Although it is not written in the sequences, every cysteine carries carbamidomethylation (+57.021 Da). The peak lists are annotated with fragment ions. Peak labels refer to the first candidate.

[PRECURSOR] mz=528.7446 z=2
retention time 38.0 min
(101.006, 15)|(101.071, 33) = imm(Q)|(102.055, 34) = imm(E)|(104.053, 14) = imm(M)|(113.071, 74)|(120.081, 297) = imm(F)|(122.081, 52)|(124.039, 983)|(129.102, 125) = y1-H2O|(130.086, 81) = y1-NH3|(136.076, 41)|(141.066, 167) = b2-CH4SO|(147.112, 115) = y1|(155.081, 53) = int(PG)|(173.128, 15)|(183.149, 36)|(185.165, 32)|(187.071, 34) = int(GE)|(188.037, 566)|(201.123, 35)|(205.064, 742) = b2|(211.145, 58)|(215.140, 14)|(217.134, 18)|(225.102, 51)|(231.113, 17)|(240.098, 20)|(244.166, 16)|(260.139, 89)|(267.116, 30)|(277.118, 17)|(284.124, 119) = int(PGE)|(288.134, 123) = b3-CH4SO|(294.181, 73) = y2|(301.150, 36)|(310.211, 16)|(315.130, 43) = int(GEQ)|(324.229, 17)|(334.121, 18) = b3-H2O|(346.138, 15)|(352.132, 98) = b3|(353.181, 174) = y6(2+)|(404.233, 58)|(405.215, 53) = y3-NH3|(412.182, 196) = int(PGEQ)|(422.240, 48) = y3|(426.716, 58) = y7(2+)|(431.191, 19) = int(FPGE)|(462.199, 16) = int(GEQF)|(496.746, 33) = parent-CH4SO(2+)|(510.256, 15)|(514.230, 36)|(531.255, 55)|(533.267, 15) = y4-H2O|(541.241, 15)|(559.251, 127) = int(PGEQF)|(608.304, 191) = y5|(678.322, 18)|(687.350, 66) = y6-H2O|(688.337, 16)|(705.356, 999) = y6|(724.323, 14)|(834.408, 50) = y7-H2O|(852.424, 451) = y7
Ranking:
  GM[+15.9949]FPGEQFK (confidence 99%)
Formula: C48H69N11O14S | Theoretical neutral mass: 1055.4746 Da | Mass error: +0.0 ppm | Backbone bonds with an ion: 6 of 8 | Protein: 1-acyl-sn-glycerol-3-phosphate acyltransferase gamma (AGPAT3, Q9NRZ7) | Location: 292-300 | Protein's organism: Homo sapiens | Stretches of unproven order: G1-M2, G5-E6

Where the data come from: Sample from Homo sapiens. Recorded for this sample: method: Q Exactive, LC-MS/MS. Enzyme: trypsin. Fragmentation | HCD.